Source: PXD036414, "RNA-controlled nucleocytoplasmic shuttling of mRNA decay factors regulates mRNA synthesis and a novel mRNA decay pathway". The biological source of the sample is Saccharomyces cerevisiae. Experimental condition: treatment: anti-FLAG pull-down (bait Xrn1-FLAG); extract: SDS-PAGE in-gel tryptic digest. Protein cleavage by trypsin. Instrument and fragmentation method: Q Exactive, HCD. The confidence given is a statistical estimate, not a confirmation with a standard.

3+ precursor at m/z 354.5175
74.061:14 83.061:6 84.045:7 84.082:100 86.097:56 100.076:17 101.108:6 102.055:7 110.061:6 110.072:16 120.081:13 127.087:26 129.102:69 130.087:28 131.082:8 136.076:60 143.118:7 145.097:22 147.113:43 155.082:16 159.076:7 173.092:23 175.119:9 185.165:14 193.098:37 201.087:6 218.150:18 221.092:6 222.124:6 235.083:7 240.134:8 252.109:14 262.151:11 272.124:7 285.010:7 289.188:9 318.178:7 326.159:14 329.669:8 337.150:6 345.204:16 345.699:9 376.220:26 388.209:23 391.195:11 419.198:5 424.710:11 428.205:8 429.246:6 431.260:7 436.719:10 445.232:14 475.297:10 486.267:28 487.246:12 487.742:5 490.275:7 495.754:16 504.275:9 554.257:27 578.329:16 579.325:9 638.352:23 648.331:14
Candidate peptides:
- ATNHYVSAAK	high
Modified residues: none | Matched intensity: 51% | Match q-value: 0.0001 | Protein match: Superkiller protein 3 (SKI3, P17883) | Neutral mass: 1060.531 Da | Order not fixed by the main ion series: Y5-V6
Matched peaks:
84.082: K-NH3 immonium
129.102: y1-H2O
136.076: Y immonium
147.113: y1
130.087: y1-NH3
376.220: y4
638.352: y6
173.092: b2
388.209: y7++
145.097: y3++
218.150: y2
110.072: H immonium
155.082: b2-H2O
495.754: y9++
74.061: y1++
445.232: y8++
487.246: y9-NH3++
436.719: y8-NH3++
289.188: y3
101.108: K immonium